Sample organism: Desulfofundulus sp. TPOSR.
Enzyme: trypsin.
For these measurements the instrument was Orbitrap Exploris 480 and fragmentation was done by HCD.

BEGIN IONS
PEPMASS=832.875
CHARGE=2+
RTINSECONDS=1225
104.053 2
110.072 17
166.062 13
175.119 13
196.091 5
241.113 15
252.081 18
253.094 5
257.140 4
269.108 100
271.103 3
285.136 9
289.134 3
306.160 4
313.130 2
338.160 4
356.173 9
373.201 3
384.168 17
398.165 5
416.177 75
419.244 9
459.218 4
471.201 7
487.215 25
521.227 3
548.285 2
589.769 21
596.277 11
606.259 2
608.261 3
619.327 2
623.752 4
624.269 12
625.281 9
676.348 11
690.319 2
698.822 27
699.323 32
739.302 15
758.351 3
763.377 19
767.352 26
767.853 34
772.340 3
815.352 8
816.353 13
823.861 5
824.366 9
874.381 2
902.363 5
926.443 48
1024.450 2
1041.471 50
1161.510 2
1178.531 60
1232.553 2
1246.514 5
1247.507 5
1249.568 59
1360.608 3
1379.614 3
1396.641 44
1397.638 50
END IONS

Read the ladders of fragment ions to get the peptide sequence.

A precursor at m/z 832.875 with charge 2+ means a neutral mass of 1663.735 Da.

y ions: C-terminus first, starting mass water plus a proton (19.018):
y1 175.119: +156.101 = R
y2 306.160: +131.041 = M
y3 419.244: +113.084 = L/I
y4 548.285: +129.041 = E
y5 619.327: +71.042 = A
y6 676.348: +57.021 = G
y7 763.377: +87.029 = S
y8 926.443: +163.066 = Y
y9 1041.471: +115.028 = D
y10 1178.531: +137.060 = H
y11 1249.568: +71.037 = A
y12 1396.641: +147.073 = F
How far from the last y ion to MH+? 268.10 = a gap that could be H + M

Reading the b ions from the N-terminus, with a proton (1.007) as the start:
b2 269.108: +268.101 = a gap that could be H + M
b3 416.177: +147.069 = F
b4 487.215: +71.038 = A
b5 624.269: +137.054 = H
b6 739.302: +115.033 = D
b7 902.363: +163.061 = Y

Putting the steps together: [gap 268.101]FAHDYSGAELMR. This is not a full sequence. L = Leu or Ile.

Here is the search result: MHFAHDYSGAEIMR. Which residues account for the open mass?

The gap of 268.101 is MH, calculated 268.099.
Its calculated mass is 1663.724 Da, and the precursor gives 1663.735.

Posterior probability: 0.99
Fragment ions: 104.053 [immonium M]; 110.072 [immonium H]; 175.119 [y1]; 241.113 [a2]; 253.094 [HD internal]; 257.140 [HF-CO internal]; 269.108 [b2]; 285.136 [HF internal]; 289.134 [y2-NH3]; 306.160 [y2]; 356.173 [HFA internal]; 398.165 [b3-H2O]; 416.177 [b3]; 419.244 [y3]; 459.218 [a4]; 471.201 [FAHD internal]; 487.215 [b4]; 548.285 [y4]; 589.769 [y10(2+)]; 596.277 [a5]; 606.259 [b5-H2O]; 619.327 [y5]; 623.752 [b11(2+)]; 624.269 [b5]; 625.281 [y11(2+)]; 676.348 [y6]; 698.822 [y12(2+)]; 699.323 [y12(2+) isotope]; 739.302 [b6]; 758.351 [y13-H2O(2+)]; 763.377 [y7]; 767.352 [y13(2+)]; 767.853 [y13(2+) isotope]; 823.861 [precursor-H2O(2+)]; 824.366 [precursor-NH3(2+)]; 902.363 [b7]; 926.443 [y8]; 1024.450 [y9-NH3]; 1041.471 [y9]; 1161.510 [y10-NH3]; 1178.531 [y10]; 1249.568 [y11]; 1379.614 [y12-NH3]; 1396.641 [y12]; 1397.638 [y12 isotope]